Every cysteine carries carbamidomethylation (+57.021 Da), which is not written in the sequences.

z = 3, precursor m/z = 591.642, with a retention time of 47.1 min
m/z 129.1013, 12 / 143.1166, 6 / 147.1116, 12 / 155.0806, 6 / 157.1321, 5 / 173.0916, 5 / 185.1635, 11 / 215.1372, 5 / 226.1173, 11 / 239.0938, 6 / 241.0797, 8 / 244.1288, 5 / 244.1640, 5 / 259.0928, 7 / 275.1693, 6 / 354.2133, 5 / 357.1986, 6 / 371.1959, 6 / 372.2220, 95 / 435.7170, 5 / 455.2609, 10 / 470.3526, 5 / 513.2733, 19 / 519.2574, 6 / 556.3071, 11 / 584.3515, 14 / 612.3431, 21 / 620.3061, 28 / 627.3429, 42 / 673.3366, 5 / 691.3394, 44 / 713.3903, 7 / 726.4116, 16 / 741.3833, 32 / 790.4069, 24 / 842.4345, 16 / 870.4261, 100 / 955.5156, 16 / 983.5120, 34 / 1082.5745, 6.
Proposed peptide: LRENVEELVATM[Oxidation]PGAK
Posterior probability: 99%
Elemental formula: C75H129N21O26S; Calculated mass: 1771.9138 Da; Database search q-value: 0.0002; Taxon: Nitrospira moscoviensis; Measured neutral mass: 1771.904 Da
Peak annotations: 147.1116 y1; 275.1693 y3; 372.2220 y4; 519.2574 y5; 620.3061 y6; 691.3394 y7; 790.4069 y8; 513.2733 b4; 612.3431 b5; 741.3833 b6; 371.1959 b6^2; 870.4261 b7; 435.7170 b7^2; 983.5120 b8; 1082.5745 b9; 129.1013 y1-18; 354.2133 y4-18; 455.2609 y5-64; 556.3071 y6-64; 627.3429 y7-64; 673.3366 y7-18; 726.4116 y8-64; 584.3515 a5; 713.3903 a6; 842.4345 a7; 955.5156 a8; 155.0806 internal-PG; 173.0916 internal-AT; 226.1173 internal-PGA; 241.0797 internal-EE-18; 259.0928 internal-EE

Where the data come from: The sample analysed here came from Nitrospira moscoviensis. Sample conditions: run type: fraction series; strain: M-1; genome: NZ_CP011801.1; material: cells; medium: NOB mineral salts medium with nitrite; setting: membrane bioreactor, steady state; extract: soluble protein fraction, high pH reversed-phase fractionated; fraction: high pH fraction 5. Digestion of the proteins employed trypsin. The instrument was Q Exactive.